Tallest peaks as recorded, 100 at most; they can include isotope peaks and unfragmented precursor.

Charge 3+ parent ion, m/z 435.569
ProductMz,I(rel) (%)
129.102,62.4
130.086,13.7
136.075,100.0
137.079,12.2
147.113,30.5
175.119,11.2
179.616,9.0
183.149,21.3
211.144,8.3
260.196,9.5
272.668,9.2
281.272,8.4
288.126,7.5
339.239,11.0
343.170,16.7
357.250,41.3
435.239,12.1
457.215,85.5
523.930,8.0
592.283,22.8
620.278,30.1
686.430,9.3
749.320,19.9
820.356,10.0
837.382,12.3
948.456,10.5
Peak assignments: 136.08 Y immonium; 457.22 b5; 129.10 y1-H2O; 357.25 y3; 147.11 y1; 620.28 b6; 592.28 a6; 183.15 internal PI-CO; 749.32 b7; 343.17 b3; 130.09 y1-NH3; 137.08 Y immonium isotope; 339.24 y3-H2O; 948.46 b9; 820.36 b8; 260.20 y2; 211.14 internal PI
Likeliest peptide: RADGGYEAKPIK
Chance of being right: 99%
Other contenders: -
Formula: C57H93N17O18
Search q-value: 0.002
From protein: Fatty acid hydroxylase domain-containing protein (AXG93_1842s1040, A0A176WDW7)
Neutral mass: 1303.685 Da

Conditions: Sample species: Marchantia polymorpha. Digestion enzyme: trypsin. These are HCD spectra acquired on Orbitrap Exploris 480.